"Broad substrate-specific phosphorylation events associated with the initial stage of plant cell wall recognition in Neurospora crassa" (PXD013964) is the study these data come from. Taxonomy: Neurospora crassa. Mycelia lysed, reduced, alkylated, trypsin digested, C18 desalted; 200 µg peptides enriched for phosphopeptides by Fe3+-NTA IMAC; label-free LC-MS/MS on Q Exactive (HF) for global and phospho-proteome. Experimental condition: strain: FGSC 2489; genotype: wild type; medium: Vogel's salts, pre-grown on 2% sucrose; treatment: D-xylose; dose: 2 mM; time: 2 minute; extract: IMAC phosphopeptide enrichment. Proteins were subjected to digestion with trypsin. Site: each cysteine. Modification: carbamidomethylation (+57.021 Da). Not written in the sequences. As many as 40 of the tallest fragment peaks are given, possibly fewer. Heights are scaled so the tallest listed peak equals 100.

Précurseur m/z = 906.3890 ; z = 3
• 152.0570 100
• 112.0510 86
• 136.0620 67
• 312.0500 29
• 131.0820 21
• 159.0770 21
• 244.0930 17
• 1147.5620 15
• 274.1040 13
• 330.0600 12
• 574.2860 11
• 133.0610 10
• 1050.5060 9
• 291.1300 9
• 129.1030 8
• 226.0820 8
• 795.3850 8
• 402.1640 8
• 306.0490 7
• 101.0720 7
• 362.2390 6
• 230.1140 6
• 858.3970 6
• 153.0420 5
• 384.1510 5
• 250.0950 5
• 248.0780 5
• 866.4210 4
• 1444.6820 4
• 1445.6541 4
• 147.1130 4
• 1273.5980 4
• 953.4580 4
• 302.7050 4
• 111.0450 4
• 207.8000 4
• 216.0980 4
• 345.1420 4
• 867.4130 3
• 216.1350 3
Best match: SADQSTAGDTQIGNGS[+79.9663]PPSAGSSSDSKK, 55%; SADQST[+79.9663]AGDTQIGNGSPPSAGSSSDSKK, 15%; SADQSTAGDT[+79.9663]QIGNGSPPSAGSSSDSKK, 10%; SADQS[+79.9663]TAGDTQIGNGSPPSAGSSSDSKK, 10%
Protein match: Protein phosphatase 2C isoform beta (NCU00434, Q7RXS5); Location: 53-80; Taxon: Neurospora crassa; Measured neutral mass: 2716.145 Da
Assigned peaks (top candidate):
131.08	a_2
159.08	b_2
244.09	int. AGD
1147.56	y_12
274.10	b_3
574.29	y_12 2+
1050.51	y_11
129.10	y_1-H2O
795.39	y_8
402.16	b_4
101.07	imm Q
362.24	y_3
230.11	int. TAG
384.15	b_4-H2O
866.42	y_9
1444.68	y_16-H3PO4
147.11	y_1
1273.60	y_14-H3PO4
953.46	y_10
216.10	int. SAG
345.14	int. DTQ